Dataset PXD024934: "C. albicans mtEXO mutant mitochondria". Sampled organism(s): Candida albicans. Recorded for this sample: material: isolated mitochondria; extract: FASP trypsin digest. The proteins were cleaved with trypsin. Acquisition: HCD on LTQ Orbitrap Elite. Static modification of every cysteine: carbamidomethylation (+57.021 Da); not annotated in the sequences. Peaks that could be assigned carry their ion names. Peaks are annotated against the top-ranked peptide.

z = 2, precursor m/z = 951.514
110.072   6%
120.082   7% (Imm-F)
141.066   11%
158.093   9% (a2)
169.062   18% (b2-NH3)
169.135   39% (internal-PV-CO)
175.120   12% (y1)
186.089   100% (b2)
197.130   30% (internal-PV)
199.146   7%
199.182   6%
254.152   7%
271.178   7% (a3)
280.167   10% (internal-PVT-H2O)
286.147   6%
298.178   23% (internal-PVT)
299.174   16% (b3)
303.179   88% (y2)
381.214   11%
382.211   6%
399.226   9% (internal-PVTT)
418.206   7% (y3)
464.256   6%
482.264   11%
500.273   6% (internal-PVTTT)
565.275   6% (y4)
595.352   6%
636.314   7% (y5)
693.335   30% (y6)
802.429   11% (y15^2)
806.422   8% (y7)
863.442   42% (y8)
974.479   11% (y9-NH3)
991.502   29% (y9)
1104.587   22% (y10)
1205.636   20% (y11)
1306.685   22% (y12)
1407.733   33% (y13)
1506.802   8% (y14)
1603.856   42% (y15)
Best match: ANIPVTTTLQGLGAFDQR 0.99
Modifications: none; Cleavages seen: 16 of 17; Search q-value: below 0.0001; Protein: Acetolactate synthase (ILV2, A0A1D8PJF9); Location: 323-340; Taxon: Candida albicans; Measured neutral mass: 1901.013 Da; Order taken from the database: A1-N2